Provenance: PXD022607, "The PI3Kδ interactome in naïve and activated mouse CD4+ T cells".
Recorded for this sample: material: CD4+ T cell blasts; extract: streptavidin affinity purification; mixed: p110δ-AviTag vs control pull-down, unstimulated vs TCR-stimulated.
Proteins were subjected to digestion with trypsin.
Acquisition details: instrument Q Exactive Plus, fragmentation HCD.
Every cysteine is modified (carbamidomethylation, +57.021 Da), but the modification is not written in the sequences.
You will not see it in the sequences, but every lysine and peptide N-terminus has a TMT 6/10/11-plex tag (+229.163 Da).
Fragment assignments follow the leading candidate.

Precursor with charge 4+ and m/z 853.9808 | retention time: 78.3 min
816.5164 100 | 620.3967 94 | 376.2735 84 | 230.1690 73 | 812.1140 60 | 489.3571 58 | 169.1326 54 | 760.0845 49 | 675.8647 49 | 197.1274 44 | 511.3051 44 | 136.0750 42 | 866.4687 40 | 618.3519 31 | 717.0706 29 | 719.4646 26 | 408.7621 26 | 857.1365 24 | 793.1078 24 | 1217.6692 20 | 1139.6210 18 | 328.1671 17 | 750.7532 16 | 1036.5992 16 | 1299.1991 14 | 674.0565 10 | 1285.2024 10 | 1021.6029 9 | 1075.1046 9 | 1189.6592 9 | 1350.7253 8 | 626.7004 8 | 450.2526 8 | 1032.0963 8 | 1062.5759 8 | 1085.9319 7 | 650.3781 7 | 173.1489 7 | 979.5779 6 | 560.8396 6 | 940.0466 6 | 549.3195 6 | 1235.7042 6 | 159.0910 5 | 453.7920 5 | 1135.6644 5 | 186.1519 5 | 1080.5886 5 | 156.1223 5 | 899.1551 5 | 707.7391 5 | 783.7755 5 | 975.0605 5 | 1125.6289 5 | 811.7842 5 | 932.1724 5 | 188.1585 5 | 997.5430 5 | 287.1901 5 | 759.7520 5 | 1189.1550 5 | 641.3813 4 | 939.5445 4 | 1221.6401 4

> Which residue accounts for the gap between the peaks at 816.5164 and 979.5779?
Difference 163.0615, in line with tyrosine (Y) (residue mass 163.0633).

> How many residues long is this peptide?
Peptide length = 23 residues.

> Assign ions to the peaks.
mz,ion
376.2735,y1 +K
489.3571,y2 +I
620.3967,y3 +M
719.4646,y4 +V
816.5164,y5 +P
408.7621,y5 2+
979.5779,y6 +Y
1036.5992,y7 +G
1135.6644,y8 +V
1032.0963,y15 2+
287.1901,b1 +G
450.2526,b2 +Y
549.3195,b3 +V
453.7920,b4 2+ +K
1021.6029,b5 +D
511.3051,b5 2+
560.8396,b6 2+ +V
1235.7042,b7 +D
618.3519,b7 2+
1350.7253,b8 +D
675.8647,b8 2+
939.5445,b11 2+ +GLK
626.7004,b11 3+
975.0605,b12 2+ +A
650.3781,b12 3+
674.0565,b13 3+ +A
1075.1046,b14 2+ +E
717.0706,b14 3+
1139.6210,b15 2+ +E
760.0845,b15 3+
1189.1550,b16 2+ +V
793.1078,b16 3+
1217.6692,b17 2+ +G
812.1140,b17 3+
1299.1991,b18 2+ +Y
866.4687,b18 3+
169.1326,int(PV-CO)
197.1274,int(PV)
328.1671,int(PVM)
136.0750,Imm-Y
230.1690,tag ion
940.0466,b11 2+ iso1
1189.6592,b16 2+ iso1

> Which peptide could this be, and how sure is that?
1) GYVKDVDDGLKAAEEVGYPVMIK | 0.99

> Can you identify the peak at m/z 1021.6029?
The ion b5 accounts for m/z 1021.6029: the first 5 residues (GYVKD), charge 1+.

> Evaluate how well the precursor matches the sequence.
The calculated value is m/z 853.9857, and the resulting error is -5.7 ppm.

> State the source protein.
Acetyl-CoA carboxylase 1 (Acaca, Q5SWU9), residues 288 to 310.